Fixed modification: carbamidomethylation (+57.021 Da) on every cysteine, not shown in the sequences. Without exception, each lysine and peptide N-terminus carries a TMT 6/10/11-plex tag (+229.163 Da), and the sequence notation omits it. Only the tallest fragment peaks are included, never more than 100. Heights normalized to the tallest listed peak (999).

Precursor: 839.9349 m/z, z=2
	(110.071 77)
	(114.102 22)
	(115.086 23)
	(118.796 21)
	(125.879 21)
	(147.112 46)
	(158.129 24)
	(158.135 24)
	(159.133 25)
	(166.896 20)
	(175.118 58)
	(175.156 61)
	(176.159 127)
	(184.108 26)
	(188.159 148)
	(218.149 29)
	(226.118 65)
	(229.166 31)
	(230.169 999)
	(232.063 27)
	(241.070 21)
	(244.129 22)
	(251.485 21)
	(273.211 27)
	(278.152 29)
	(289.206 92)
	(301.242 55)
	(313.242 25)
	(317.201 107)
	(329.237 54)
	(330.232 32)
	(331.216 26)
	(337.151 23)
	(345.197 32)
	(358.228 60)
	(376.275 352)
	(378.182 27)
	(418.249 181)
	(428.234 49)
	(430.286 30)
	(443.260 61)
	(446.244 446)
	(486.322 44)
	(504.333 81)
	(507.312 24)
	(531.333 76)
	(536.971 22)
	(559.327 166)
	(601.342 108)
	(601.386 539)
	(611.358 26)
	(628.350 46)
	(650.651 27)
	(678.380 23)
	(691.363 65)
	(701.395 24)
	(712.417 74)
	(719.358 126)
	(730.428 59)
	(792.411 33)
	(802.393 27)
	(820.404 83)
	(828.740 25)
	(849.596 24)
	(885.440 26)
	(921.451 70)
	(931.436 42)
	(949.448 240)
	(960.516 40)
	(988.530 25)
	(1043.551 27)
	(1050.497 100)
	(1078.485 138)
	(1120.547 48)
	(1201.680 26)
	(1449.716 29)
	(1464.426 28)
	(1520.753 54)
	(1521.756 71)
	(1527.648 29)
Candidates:
* SEICTEEPQK: 0.90
Modified residues: only the fixed ones | Calculated mass: 1677.8649 Da | Mass error: -5.8 ppm | Share of listed intensity explained: 68% | Cleavages seen: 9 of 9 | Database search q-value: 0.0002 | Residues the ladder does not order: none
Peak labels:
int PQ: 226.118
whole tag: 230.169
a1: 289.206
b1: 317.201
y1: 376.275
a2: 418.249
b2-H2O: 428.234
b2: 446.244
y2-H2O: 486.322
y2: 504.333
a3: 531.333
b3: 559.327
y3: 601.386
a4: 691.363
y4-H2O: 712.417
b4: 719.358
y4: 730.428
a5: 792.411
b5-H2O: 802.393
b5: 820.404
a6: 921.451
b6-H2O: 931.436
b6: 949.448
y6: 960.516
a7: 1050.497
b7: 1078.485
y7: 1120.547

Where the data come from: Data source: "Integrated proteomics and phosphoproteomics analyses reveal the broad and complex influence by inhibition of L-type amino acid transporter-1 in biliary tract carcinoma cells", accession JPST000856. The biological material was derived from Homo sapiens. The sample: strain: KKU-100; material: biliary tract cancer cells; extract: whole proteome. The digestion used trypsin. The mass spectrometer used for acquisition was Q Exactive.